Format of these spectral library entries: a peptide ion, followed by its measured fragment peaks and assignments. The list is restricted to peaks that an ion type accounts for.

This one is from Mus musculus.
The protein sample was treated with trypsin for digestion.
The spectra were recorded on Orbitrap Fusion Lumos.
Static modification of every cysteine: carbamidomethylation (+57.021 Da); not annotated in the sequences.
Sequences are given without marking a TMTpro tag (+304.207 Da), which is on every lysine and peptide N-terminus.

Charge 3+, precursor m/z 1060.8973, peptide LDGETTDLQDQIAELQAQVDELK
183.076: 3 "internal AE-H2O",
185.128: 3 "internal IA",
200.103: 6 "internal QA",
201.087: 8 "internal AE",
201.123: 4 "internal DL-CO",
214.155: 2 "internal LQ-CO",
215.139: 2 "internal EL-CO",
217.082: 2 "internal TD",
225.123: 4 "internal EL-H2O",
227.066: 6 "internal DE-H2O",
229.118: 2 "internal DL",
242.150: 11 "internal LQ",
243.134: 2 "internal EL",
244.092: 14 "internal QD",
245.077: 4 "internal DE",
305.214: 11 "cleaved tag",
313.187: 5 "internal QIA",
314.171: 5 "internal IAE",
357.177: 9 "internal DLQ",
372.151: 7 "internal QDQ",
390.304: 4 "a(1)",
418.298: 15 "b(1)",
451.320: 48 "y(1)",
472.203: 3 "internal DLQD",
533.325: 24 "b(2)",
564.404: 17 "y(2)",
590.347: 7 "b(3)",
675.434: 6 "y(3)-H2O",
691.395: 3 "a(4)",
693.446: 16 "y(3)",
701.374: 2 "b(4)-H2O",
719.389: 39 "b(4)",
802.426: 3 "b(5)-H2O",
808.474: 28 "y(4)",
820.437: 33 "b(5)",
903.474: 15 "b(6)-H2O",
907.540: 18 "y(5)",
921.484: 14 "b(6)",
1018.500: 18 "b(7)-H2O",
1018.568: 3 "y(6)-NH3",
1035.598: 13 "y(6)",
1036.510: 100 "b(7)",
1106.637: 12 "y(7)",
1121.601: 2 "y(17)-H2O++",
1149.595: 47 "b(8)",
1217.658: 2 "y(8)-NH3",
1234.694: 5 "y(8)",
1277.651: 14 "b(9)",
1347.780: 3 "y(9)",
1392.679: 19 "b(10)",
1503.715: 2 "b(11)-NH3",
1520.736: 12 "b(11)",
1833.897: 2 "b(14)"
Conf.: firm

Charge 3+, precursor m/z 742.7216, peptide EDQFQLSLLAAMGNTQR
120.080: 44 "immonium F",
157.133: 2 "internal LA-CO",
158.092: 4 "y(1)-NH3",
175.118: 17 "y(1)",
183.112: 3 "internal LS-H2O",
185.128: 3 "internal LA",
198.087: 3 "internal NT-H2O",
201.123: 6 "internal LS",
216.097: 2 "internal NT",
230.113: 2 "internal TQ",
276.134: 13 "internal QF",
286.150: 4 "y(2)-NH3",
303.177: 4 "y(2)",
305.214: 12 "cleaved tag",
404.225: 4 "y(3)",
406.262: 3 "a(1)",
434.256: 11 "b(1)",
518.268: 5 "y(4)",
549.284: 22 "b(2)",
558.267: 5 "y(5)-NH3",
575.289: 22 "y(5)",
649.347: 5 "a(3)",
677.342: 100 "b(3)",
706.330: 21 "y(6)",
760.341: 3 "y(7)-NH3",
777.366: 38 "y(7)",
796.415: 9 "a(4)",
807.385: 2 "b(4)-NH3",
824.410: 61 "b(4)",
831.378: 4 "y(8)-NH3",
848.404: 53 "y(8)",
924.474: 4 "a(5)",
952.468: 50 "b(5)",
961.487: 29 "y(9)",
1065.553: 13 "b(6)",
1074.572: 11 "y(10)",
1134.573: 35 "b(7)-H2O",
1161.603: 17 "y(11)",
1274.688: 6 "y(12)"
Conf.: firm

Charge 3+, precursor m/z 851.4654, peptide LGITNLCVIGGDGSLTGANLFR
120.080: 14 "immonium F",
158.092: 4 "y(1)-NH3",
171.112: 3 "internal GI",
175.119: 20 "y(1)",
183.113: 5 "internal SL-H2O",
186.087: 3 "internal AN",
187.144: 3 "internal IT-CO",
197.128: 4 "internal IT-H2O",
198.087: 7 "internal TN-H2O",
200.139: 5 "internal NL-CO",
201.123: 3 "internal SL",
215.139: 4 "internal IT",
216.097: 9 "internal TN",
228.134: 6 "internal NL",
230.077: 4 "internal GGD",
232.111: 8 "internal CV-CO",
243.108: 4 "internal GAN",
260.106: 5 "internal CV",
305.161: 6 "y(2)-NH3",
305.214: 16 "cleaved tag",
322.187: 5 "y(2)",
329.182: 3 "internal ITN",
343.161: 4 "internal IGGD",
390.304: 6 "a(1)",
418.298: 29 "b(1)",
435.273: 5 "y(3)",
475.320: 45 "b(2)",
532.286: 3 "y(4)-NH3",
549.315: 5 "y(4)",
560.409: 12 "a(3)",
588.404: 73 "b(3)",
620.351: 4 "y(5)",
671.441: 34 "b(4)-H2O",
677.373: 23 "y(6)",
689.452: 37 "b(4)",
775.500: 7 "a(5)",
778.421: 30 "y(7)",
785.484: 18 "b(5)-H2O",
803.495: 100 "b(5)",
888.583: 7 "a(6)",
891.505: 16 "y(8)",
916.578: 60 "b(6)",
978.539: 11 "y(9)",
1035.558: 64 "y(10)",
1048.614: 7 "a(7)",
1059.583: 4 "b(7)-NH3",
1076.609: 32 "b(7)",
1147.683: 5 "a(8)",
1150.586: 13 "y(11)",
1175.678: 10 "b(8)",
1207.606: 27 "y(12)",
1246.613: 11 "y(13)-H2O",
1264.628: 82 "y(13)",
1359.699: 5 "y(14)-H2O",
1377.712: 37 "y(14)",
1476.782: 8 "y(15)",
1636.813: 4 "y(16)"
Conf.: firm

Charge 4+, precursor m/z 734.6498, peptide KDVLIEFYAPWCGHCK
110.071: 18 "immonium H",
120.080: 28 "immonium F",
136.075: 20 "immonium Y",
159.091: 5 "immonium W",
167.092: 3 "internal GH-CO",
195.087: 5 "internal GH",
235.107: 2 "internal YA",
243.134: 3 "internal IE",
249.123: 3 "internal EF-CO",
256.144: 10 "internal PW-CO",
277.118: 3 "internal EF",
284.139: 9 "internal PW",
305.214: 16 "cleaved tag",
306.179: 2 "y(2)++",
355.118: 2 "internal CGH",
369.262: 3 "b(1)++",
444.171: 3 "internal PWC",
451.320: 39 "y(1)",
483.234: 10 "y(5)++",
611.350: 37 "y(2)",
638.250: 6 "internal PWCGH",
748.406: 26 "y(3)",
798.280: 4 "internal PWCGHC",
805.431: 17 "y(4)",
852.543: 31 "b(2)",
951.612: 26 "b(3)",
965.461: 14 "y(5)",
1036.699: 7 "a(4)",
1064.695: 51 "b(4)",
1149.783: 6 "a(5)",
1151.539: 14 "y(6)",
1177.780: 34 "b(5)",
1248.593: 45 "y(7)",
1278.826: 4 "a(6)",
1306.822: 100 "b(6)",
1319.631: 12 "y(8)",
1425.896: 6 "a(7)",
1453.890: 59 "b(7)",
1588.962: 10 "a(8)",
1616.954: 18 "b(8)",
1687.991: 11 "b(9)"
Conf.: firm

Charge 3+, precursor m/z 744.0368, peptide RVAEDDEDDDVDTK
187.107: 4 "internal DV-CO",
201.087: 5 "internal AE",
203.065: 3 "internal DD-CO",
215.102: 4 "internal DV",
231.061: 3 "internal DD",
231.161: 5 "b(1)++",
245.076: 5 "internal ED",
305.214: 23 "cleaved tag",
342.092: 6 "internal EDD-H2O",
360.104: 5 "internal EDD",
380.735: 6 "b(4)++",
438.248: 20 "b(5)++",
451.320: 30 "y(1)",
461.315: 7 "b(1)",
475.131: 4 "internal DDED",
495.763: 29 "b(6)++",
534.359: 3 "y(2)-H2O",
543.358: 13 "b(2)-NH3",
552.367: 38 "y(2)",
560.283: 8 "b(7)++",
608.788: 5 "b(8)-H2O++",
614.394: 9 "b(3)-NH3",
617.796: 17 "b(8)++",
649.385: 4 "y(3)-H2O",
667.395: 44 "y(3)",
766.463: 11 "y(4)",
839.874: 5 "b(12)++",
840.368: 7 "b(12)++ isotope",
858.460: 4 "b(5)-NH3",
875.488: 24 "b(5)",
881.490: 7 "y(5)",
973.490: 10 "b(6)-NH3",
990.517: 22 "b(6)",
996.519: 4 "y(6)",
1119.558: 4 "b(7)",
1234.589: 19 "b(8)",
1349.614: 39 "b(9)",
1447.619: 5 "b(10)-NH3",
1464.639: 100 "b(10)",
1678.735: 8 "b(12)"
Conf.: firm

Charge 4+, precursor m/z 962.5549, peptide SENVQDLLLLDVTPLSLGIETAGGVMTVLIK
173.128: 2 "internal VT-CO",
183.112: 2 "internal VT-H2O",
183.149: 4 "internal PL-CO",
199.180: 2 "internal LL-CO",
201.123: 4 "internal VT",
211.144: 4 "internal PL",
214.118: 1 "internal NV",
227.175: 4 "internal LL",
228.134: 2 "internal VQ",
229.118: 3 "internal DL",
244.092: 17 "internal EN",
280.165: 4 "internal VTP-H2O",
298.176: 4 "internal VTP",
305.214: 5 "cleaved tag",
316.150: 4 "internal DVT",
328.186: 2 "internal LDV",
342.202: 4 "internal DLL",
343.161: 4 "internal ENV",
357.177: 3 "internal QDL",
392.246: 5 "b(1)",
399.224: 1 "internal TPLS",
411.259: 2 "internal VTPL",
451.320: 51 "y(1)",
455.286: 2 "internal DLLL",
468.281: 5 "internal PLSLG",
564.404: 31 "y(2)",
581.365: 3 "internal PLSLGI",
635.332: 25 "b(3)",
677.488: 27 "y(3)",
706.406: 2 "a(4)",
734.400: 47 "b(4)",
776.557: 9 "y(4)",
862.458: 16 "b(5)",
877.604: 7 "y(5)",
960.459: 11 "b(6)-NH3",
977.485: 100 "b(6)",
1008.644: 10 "y(6)",
1062.572: 2 "a(7)",
1090.569: 59 "b(7)",
1203.653: 37 "b(8)",
1221.754: 5 "y(9)",
1292.789: 4 "y(10)",
1316.736: 13 "b(9)",
1429.828: 3 "b(10)",
1522.881: 3 "y(12)",
1544.845: 3 "b(11)"
Conf.: firm